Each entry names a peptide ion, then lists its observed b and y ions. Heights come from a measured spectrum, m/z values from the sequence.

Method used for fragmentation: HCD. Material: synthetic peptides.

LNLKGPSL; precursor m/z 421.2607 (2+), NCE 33
132.102 <86> [y(1)]
219.134 <20> [y(2)]
228.134 <69> [b(2)]
307.697 <22> [y(6) 2+]
316.187 <40> [y(3)]
341.218 <5> [b(3)]
373.208 <48> [y(4)]
501.303 <100> [y(5)]
526.335 <8> [b(5)]
614.387 <76> [y(6)]
710.420 <28> [b(7)]
728.430 <85> [y(7)]

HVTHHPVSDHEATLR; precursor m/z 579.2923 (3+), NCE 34
175.119 <19> [y(1)]
237.135 <60> [b(2)]
306.654 <19> [b(5) 2+]
338.182 <9> [b(3)]
355.180 <7> [b(6) 2+]
363.698 <9> [y(6) 2+]
389.251 <7> [y(3)]
404.714 <14> [b(7) 2+]
421.212 <5> [y(7) 2+]
460.288 <19> [y(4)]
464.728 <26> [y(8) 2+]
475.241 <33> [b(4)]
505.744 <7> [b(9) 2+]
514.262 <12> [y(9) 2+]
562.788 <100> [y(10) 2+]
589.330 <23> [y(5)]
612.300 <44> [b(5)]
631.318 <40> [y(11) 2+]
638.794 <7> [b(11) 2+]
699.847 <9> [y(12) 2+]
726.389 <35> [y(6)]
750.371 <44> [y(13) 2+]
799.905 <23> [y(14) 2+]
841.416 <9> [y(7)]
928.448 <65> [y(8)]
1010.480 <9> [b(9)]
1027.517 <7> [y(9)]
1124.569 <77> [y(10)]

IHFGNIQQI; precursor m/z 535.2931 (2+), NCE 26
132.102 <17> [y(1)]
251.150 <15> [b(2)]
260.160 <42> [y(2)]
341.687 <17> [b(6) 2+]
388.219 <6> [y(3)]
398.219 <9> [b(3)]
405.716 <40> [b(7) 2+]
455.240 <3> [b(4)]
469.746 <24> [b(8) 2+]
501.303 <1> [y(4)]
569.283 <52> [b(5)]
682.367 <84> [b(6)]
810.426 <100> [b(7)]
819.436 <3> [y(7)]
938.484 <28> [b(8)]
956.495 <2> [y(8)]